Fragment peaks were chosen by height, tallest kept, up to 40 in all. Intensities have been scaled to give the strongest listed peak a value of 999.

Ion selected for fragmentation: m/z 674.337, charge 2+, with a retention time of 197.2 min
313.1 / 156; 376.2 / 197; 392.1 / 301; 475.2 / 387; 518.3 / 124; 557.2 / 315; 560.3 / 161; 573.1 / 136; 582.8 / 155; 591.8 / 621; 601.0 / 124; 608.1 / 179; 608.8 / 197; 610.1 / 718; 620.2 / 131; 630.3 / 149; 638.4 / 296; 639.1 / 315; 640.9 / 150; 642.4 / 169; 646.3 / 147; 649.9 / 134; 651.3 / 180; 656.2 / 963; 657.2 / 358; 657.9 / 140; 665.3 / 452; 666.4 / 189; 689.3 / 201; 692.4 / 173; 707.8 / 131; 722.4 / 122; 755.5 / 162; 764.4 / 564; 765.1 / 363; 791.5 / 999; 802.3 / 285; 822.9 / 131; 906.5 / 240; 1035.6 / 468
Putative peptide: (tmt)-VYTVVDEM(ox)F
Est. probability: 0.99
Modifications: a TMT 6/10/11-plex tag on the N-terminus and oxidation on M8
Elemental formula: C59[13C]4H95N10[15N]O19S
Calculated monoisotopic mass: 1346.6631 Da
Species: Rattus norvegicus
Termini: one end was not made by the enzyme
Residues the ladder does not order: V1-V4, M8-F9
Peak labels: 791.5 is b5 | 656.2 is y5 | 1035.6 is b7 | 665.3 is parent-H2O 2+ | 657.2 is y5 M+1 | 557.2 is y4 | 906.5 is b6 | 692.4 is b4 | 313.1 is y2

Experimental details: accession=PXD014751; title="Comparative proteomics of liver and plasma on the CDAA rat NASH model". Origin (species): Rattus norvegicus. Recorded for this sample: strain: Han Wistar (RjHan:WI); time: 12 weeks on diet; diet: CDAA and CSAA animals mixed in one TMT plex. Enzyme used for proteolysis: trypsin. Instrument used: Orbitrap Fusion Lumos. Fragmentation used: CID. Fragment m/z values are accurate only to about 0.5.